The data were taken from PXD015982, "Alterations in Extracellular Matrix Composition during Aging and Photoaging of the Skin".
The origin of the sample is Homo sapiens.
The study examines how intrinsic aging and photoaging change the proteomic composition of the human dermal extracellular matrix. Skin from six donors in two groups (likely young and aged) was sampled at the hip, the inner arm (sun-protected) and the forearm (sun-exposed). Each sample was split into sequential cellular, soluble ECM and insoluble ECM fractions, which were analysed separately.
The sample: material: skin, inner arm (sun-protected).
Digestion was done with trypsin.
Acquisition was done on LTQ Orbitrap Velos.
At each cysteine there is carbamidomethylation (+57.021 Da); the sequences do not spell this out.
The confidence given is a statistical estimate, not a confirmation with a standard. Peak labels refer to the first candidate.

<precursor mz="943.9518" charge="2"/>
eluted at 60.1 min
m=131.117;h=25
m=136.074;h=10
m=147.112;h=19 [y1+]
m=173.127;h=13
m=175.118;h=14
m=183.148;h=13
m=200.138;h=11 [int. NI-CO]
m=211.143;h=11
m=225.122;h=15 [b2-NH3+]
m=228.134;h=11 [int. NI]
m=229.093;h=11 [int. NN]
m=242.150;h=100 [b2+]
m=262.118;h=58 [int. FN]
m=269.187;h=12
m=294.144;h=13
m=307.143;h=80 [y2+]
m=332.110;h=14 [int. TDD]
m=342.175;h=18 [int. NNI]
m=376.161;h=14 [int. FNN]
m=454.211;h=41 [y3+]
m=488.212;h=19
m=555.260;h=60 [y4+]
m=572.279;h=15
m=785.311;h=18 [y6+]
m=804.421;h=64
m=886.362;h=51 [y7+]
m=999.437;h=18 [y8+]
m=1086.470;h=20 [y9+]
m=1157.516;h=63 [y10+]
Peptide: LQFNNIASITDDTFCK
Confidence: 99%
Elemental formula: C82H127N21O28S | Theoretical neutral mass: 1885.8880 Da | Mass error: +0.5 ppm | Intensity explained: 75% | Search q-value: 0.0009 | Organism: Homo sapiens | Observed mass: 1885.889 Da | Peptide ends: one end was not made by the enzyme | Residues the ladder does not order: L1-Q2, F3-I6